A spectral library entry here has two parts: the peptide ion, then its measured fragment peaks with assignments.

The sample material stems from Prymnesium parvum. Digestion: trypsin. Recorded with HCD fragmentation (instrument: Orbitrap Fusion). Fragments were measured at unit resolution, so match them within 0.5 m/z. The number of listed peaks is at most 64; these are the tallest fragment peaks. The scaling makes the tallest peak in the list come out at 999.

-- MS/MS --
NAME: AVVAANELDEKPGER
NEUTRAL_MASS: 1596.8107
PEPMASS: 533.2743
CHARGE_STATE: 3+
129.2 = 189
130.1 = 85
136.1 = 282
143.2 = 999 "a(2)"
149.1 = 248
155.1 = 81
159.2 = 188
167.1 = 68
169.1 = 105
171.1 = 664 "b(2)"
173.1 = 208
175.1 = 196 "y(1)"
185.2 = 110
186.2 = 84
187.1 = 117
197.0 = 79
201.1 = 221
202.1 = 94
207.2 = 60
214.1 = 89
215.2 = 105
216.2 = 72
221.1 = 709
225.1 = 381
227.0 = 70
229.1 = 72
235.1 = 62
239.1 = 222
242.2 = 71 "a(3)"
244.2 = 136
258.1 = 77
270.2 = 71 "b(3)"
281.0 = 115
295.1 = 106
299.0 = 108
301.2 = 64
313.2 = 75 "a(4)"
315.1 = 138
341.2 = 116 "b(4)"
361.2 = 73 "y(3)"
369.1 = 163
386.1 = 86
412.3 = 89 "b(5)"
427.1 = 55
428.3 = 61
458.2 = 426 "y(4)"
472.3 = 94 "y(8)^2"
524.3 = 64
553.4 = 70
573.4 = 98
586.4 = 172 "y(5)"
593.8 = 126 "y(10)^2"
624.3 = 105
628.4 = 67
629.3 = 171 "y(11)^2"
664.8 = 385 "y(12)^2"
714.4 = 233 "y(13)^2"
715.4 = 228 "y(6)"
732.3 = 82
823.4 = 99
830.4 = 305 "y(7)"
864.5 = 132
943.5 = 275 "y(8)"
1072.6 = 84 "y(9)"
Assignment confidence: near certain

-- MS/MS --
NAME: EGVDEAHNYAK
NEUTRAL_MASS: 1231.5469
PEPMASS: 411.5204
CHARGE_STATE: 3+
115.1 = 88
120.1 = 275
129.1 = 999 "y(1)-H2O"
130.1 = 705
131.1 = 99
136.2 = 202 "imm. Y"
141.1 = 250
142.1 = 63
143.1 = 117
147.1 = 533 "y(1)"
148.1 = 74
155.1 = 84
157.1 = 117
158.1 = 128
159.1 = 108
167.1 = 114
169.0 = 440 "b(2)-H2O"
171.2 = 61
175.2 = 170
181.1 = 122
182.1 = 77
187.1 = 134 "b(2)"
199.2 = 61
200.2 = 71 "y(2)-H2O"
201.2 = 113 "y(2)-NH3 or b(4)^2"
209.1 = 88
215.1 = 141
216.2 = 64
217.1 = 239
218.2 = 186
228.2 = 84
240.1 = 192
245.1 = 179
252.1 = 122
258.1 = 63 "a(3)"
270.2 = 135
294.3 = 348
298.1 = 264
298.9 = 63
316.2 = 67
317.3 = 96
323.2 = 224
324.0 = 66
325.1 = 67
338.2 = 63
352.7 = 64
361.2 = 62
365.2 = 260
369.0 = 90
375.2 = 95
381.2 = 67 "y(3)"
408.1 = 69
436.2 = 265
437.3 = 101
454.1 = 62
474.6 = 112 "y(8)^2"
486.2 = 65
495.3 = 129 "y(4)"
507.3 = 153
567.3 = 76
633.4 = 89
693.4 = 73
703.4 = 72 "y(6)"
948.4 = 72
Assignment confidence: near certain